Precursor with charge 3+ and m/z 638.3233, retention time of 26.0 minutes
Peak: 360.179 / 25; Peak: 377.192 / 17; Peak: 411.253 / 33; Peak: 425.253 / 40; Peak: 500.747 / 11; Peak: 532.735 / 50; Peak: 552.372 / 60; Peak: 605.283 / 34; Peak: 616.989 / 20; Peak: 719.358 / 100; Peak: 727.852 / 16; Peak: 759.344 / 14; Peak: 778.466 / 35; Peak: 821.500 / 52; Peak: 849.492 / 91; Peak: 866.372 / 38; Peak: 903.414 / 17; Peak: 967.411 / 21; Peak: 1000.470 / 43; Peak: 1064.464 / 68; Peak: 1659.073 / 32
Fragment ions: 425.253 b8++, 532.735 y9++, 552.372 b5, 605.283 y5, 616.989 p-CH4SO+++, 778.466 b7, 821.500 a8, 849.492 b8, 866.372 y7, 903.414 y8-CH4SO, 967.411 y8, 1000.470 y9-CH4SO, 1064.464 y9
Proposed peptide: RKPGLPEAPTNM[+15.9949]LDDSR
Confidence in the match: fairly high, 90%
Mods: oxidation on M12
Elemental formula: C79H133N25O28S
Monoisotopic mass: 1911.9473 Da
Error: +0.4 ppm
Intensity explained: 70%
Backbone bonds with an ion: 6 of 16
Observed mass: 1911.948 Da
Order not fixed by the main ion series: R1-L5, P6-E7, N11-M12, L13-R17

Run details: The sample material stems from Arabidopsis thaliana. Recorded for this sample: strain: Col-0; time: 2.5 weeks growth; medium: soil, 16 hour photoperiod. Cleaved with trypsin. The instrument used was Q Exactive.